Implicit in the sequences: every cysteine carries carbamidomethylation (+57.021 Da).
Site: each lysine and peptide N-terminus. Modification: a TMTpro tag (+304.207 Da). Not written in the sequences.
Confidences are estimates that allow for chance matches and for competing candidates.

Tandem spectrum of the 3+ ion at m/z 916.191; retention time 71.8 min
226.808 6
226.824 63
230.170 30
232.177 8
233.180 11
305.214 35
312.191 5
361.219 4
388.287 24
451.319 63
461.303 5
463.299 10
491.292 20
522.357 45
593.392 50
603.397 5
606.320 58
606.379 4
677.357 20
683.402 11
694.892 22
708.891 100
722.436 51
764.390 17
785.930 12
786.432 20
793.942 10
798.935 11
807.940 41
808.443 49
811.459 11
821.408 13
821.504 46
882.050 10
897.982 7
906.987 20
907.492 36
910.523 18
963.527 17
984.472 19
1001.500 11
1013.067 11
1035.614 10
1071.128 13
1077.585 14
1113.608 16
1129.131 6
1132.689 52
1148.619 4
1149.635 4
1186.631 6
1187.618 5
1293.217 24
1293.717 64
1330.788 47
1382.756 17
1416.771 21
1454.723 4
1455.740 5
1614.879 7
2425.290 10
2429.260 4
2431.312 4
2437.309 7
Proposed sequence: WDASGYKPTPTIVEAAK (99%)
Elemental formula: C108[13C]21H203N23[15N]6O35 | Theoretical neutral mass: 2745.5523 Da | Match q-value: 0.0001 | Protein's organism: Bdellovibrio bacteriovorus | Precursor neutral mass: 2745.551 Da | Residues the ladder does not order: P8-T9, P10-T11
Peak annotations:
ion	m/z
cleaved tag	305.21
internal PTI	312.19
y1	451.32
a1	463.30
b1	491.29
y2	522.36
y3	593.39
b2	606.32
b3	677.36
b7²⁺	708.89
y4	722.44
b4	764.39
b9-H2O²⁺	798.94
b9²⁺	807.94
b9²⁺ isotope	808.44
b5	821.41
y5	821.50
y11²⁺	882.05
b11-H2O²⁺	897.98
b11²⁺	906.99
b11²⁺ isotope	907.49
b12²⁺	963.53
b6	984.47
b13²⁺	1013.07
y14²⁺	1035.61
y15²⁺	1071.13
b14²⁺	1077.59
y8	1132.69
b16²⁺	1148.62
y10	1330.79
b7	1416.77
b9	1614.88

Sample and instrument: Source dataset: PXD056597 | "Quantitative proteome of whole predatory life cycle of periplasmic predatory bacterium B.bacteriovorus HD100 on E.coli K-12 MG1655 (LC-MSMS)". In terms of species, the sample is from Bdellovibrio bacteriovorus HD100. Experimental condition: strain: HD100 and K-12 MG1655; material: cell pellet; genotype: wild type; medium: Ca/HEPES buffer. The proteins underwent trypsin digestion. The peptides were measured on Orbitrap Fusion Lumos.